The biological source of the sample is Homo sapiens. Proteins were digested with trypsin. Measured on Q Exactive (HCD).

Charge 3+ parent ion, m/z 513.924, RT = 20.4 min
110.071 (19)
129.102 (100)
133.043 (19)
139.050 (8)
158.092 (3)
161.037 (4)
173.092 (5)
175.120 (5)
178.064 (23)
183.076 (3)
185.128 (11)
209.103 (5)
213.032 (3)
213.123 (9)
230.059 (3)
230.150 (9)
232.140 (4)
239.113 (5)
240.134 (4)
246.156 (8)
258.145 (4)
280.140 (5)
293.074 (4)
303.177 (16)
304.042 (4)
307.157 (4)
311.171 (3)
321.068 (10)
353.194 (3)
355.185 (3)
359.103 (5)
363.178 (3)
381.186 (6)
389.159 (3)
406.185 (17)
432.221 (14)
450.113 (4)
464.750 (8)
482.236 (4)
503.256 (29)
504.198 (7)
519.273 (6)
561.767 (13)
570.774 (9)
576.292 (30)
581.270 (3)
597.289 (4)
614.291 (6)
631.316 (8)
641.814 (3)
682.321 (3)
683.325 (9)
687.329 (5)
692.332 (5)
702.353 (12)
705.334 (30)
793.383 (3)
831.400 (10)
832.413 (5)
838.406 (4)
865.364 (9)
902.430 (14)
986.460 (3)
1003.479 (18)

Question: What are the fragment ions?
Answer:
* 175.120 = y1 +R
* 232.140 = y2 +G
* 303.177 = y3 +A
* 432.221 = y4 +E
* 503.256 = y5 +A
* 631.316 = y6 +Q
* 702.353 = y7 +A
* 831.400 = y8 +E
* 902.430 = y9 +A
* 1003.479 = y10 +T
* 570.774 = y11++ +H
* 641.814 = y13++ +AA
* 692.332 = y14++ +T
* 258.145 = b2 +(cam)-VT
* 355.185 = b7++
* 838.406 = b8 +E
* 683.325 = b14++
* 158.092 = y1-NH3
* 614.291 = y6-NH3
* 307.157 = y6-H2O++
* 986.460 = y10-NH3
* 561.767 = y11-H2O++
* 597.289 = y12-H2O++
* 240.134 = b2-H2O
* 311.171 = b3-H2O
* 519.273 = b5-H2O
* 129.102 = a1
* 230.150 = a2
* 173.092 = TA internal
* 209.103 = AH internal
* 239.113 = HT internal
* 280.140 = AAH internal
* 381.186 = TAAH internal
* 110.071 = imm. H

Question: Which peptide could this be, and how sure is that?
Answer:
1. (cam)-VTAAHTAEAQAEAGR (prob. 85%)